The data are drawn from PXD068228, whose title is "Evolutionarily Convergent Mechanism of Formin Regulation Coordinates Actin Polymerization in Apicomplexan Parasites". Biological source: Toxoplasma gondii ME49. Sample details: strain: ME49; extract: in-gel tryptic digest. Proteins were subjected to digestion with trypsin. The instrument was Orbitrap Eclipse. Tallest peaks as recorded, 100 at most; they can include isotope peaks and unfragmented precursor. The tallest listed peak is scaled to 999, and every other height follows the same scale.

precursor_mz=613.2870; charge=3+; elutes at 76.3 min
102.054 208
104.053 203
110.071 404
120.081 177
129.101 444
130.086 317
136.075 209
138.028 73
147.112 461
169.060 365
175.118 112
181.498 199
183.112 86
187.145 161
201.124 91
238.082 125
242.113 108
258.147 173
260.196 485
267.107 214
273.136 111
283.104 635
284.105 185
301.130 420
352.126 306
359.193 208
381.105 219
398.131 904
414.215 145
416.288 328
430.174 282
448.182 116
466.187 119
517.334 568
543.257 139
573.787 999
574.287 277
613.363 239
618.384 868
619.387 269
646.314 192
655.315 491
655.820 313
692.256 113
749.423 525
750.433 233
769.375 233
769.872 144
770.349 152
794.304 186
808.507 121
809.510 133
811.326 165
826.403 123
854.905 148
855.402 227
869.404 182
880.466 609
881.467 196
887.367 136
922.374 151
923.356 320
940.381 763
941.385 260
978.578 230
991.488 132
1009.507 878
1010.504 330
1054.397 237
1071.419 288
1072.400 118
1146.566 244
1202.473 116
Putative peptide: EGNDLYHEMMTTGVIK (secure, 99%)
Share of listed intensity explained: 79%; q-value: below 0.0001; Organism: Toxoplasma gondii; Measured neutral mass: 1836.839 Da; Order not fixed by the main ion series: D4-L5, G13-V14
Annotated peaks: a1+ 102.054, M immonium 104.053, H immonium 110.071, y1-H2O+ 129.101, y1-NH3+ 130.086, Y immonium 136.075, y1+ 147.112, b2-H2O+ 169.060, int TGV 258.147, y2+ 260.196, int HE 267.107, int YH-CO 273.136, b3-H2O+ 283.104, b3-H2O+ M+1 284.105, int YH 301.130, int TTGV 359.193, b4-H2O+ 398.131, int LYH 414.215, y4+ 416.288, int YHE 430.174, y5+ 517.334, int LYHE 543.257, y10++ 573.787, y10++ M+1 574.287, y6+ 618.384, y6+ M+1 619.387, y11-H2O++ 646.314, y11++ 655.315, y11++ M+1 655.820, y7+ 749.423, y7+ M+1 750.433, y13++ 769.375, y13++ M+1 769.872, y14++ 826.403, y15++ 854.905, y15++ M+1 855.402, y8+ 880.466, y8+ M+1 881.467, b8-H2O+ 940.381, b8-H2O+ M+1 941.385, y9-H2O+ 991.488, y9+ 1009.507, y9+ M+1 1010.504, b9-H2O+ 1071.419, b9-NH3+ 1072.400, y10+ 1146.566, b10-H2O+ 1202.473